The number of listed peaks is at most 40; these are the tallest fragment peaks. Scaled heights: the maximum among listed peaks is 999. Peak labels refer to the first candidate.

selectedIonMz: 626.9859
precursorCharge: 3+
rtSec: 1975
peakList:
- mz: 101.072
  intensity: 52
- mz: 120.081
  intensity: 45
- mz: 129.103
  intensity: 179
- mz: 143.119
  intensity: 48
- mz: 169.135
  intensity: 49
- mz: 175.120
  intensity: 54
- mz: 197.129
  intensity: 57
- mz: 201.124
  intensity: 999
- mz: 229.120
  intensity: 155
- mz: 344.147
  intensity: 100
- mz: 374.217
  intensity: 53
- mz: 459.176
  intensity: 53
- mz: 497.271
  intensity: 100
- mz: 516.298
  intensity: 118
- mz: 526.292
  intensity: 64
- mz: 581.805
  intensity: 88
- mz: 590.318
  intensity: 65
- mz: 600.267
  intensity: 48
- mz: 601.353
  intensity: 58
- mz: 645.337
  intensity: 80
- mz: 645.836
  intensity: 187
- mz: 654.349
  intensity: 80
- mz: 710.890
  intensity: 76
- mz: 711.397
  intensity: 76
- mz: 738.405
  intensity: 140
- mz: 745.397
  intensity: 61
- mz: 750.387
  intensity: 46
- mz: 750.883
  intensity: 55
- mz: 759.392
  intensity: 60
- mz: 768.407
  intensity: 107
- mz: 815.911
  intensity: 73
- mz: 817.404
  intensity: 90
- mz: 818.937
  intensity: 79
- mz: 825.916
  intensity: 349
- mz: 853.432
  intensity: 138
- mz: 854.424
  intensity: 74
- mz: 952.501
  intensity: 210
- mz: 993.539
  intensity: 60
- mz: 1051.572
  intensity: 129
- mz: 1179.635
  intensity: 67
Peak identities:
| m/z | ion |
|---|---|
| 175.120 | y1+ +R |
| 374.217 | y3+ +AQ |
| 601.353 | y5+ +NL |
| 738.405 | y6+ +H |
| 853.432 | y7+ +D |
| 952.501 | y8+ +V |
| 1051.572 | y9+ +V |
| 526.292 | y9++ |
| 1179.635 | y10+ +Q |
| 590.318 | y10++ |
| 654.349 | y11++ +Q |
| 710.890 | y12++ +L |
| 768.407 | y13++ +D |
| 825.916 | y14++ +D |
| 229.120 | b2+ +DI |
| 344.147 | b3+ +D |
| 459.176 | b4+ +D |
| 581.805 | y10-NH3++ |
| 645.337 | y11-H2O++ |
| 645.836 | y11-NH3++ |
| 759.392 | y13-H2O++ |
| 817.404 | y14-NH3++ |
| 201.124 | a2+ |
| 101.072 | immonium Q |
| 711.397 | y12++ 13C |
Hits:
- DIDDLQQVVDHNLAQR | confident, 99%
Modified residues: none; Calculated mass: 1877.9232 Da; Cleavages seen: 12 of 15; Source protein: Glutamyl-tRNA reductase (hemA, A0A1M6L6Y1)

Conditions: Organism(s): Desulfofundulus sp. TPOSR. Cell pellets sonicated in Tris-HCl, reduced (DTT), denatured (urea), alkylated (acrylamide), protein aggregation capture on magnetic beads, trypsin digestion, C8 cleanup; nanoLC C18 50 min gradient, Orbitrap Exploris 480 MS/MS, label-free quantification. The sample: strain: TPOSR (DSM 110707); genome: GCF_011393055.1; material: cells; time: mid-exponential phase. The digestion used trypsin. Spectra were recorded on Orbitrap Exploris 480 using HCD fragmentation.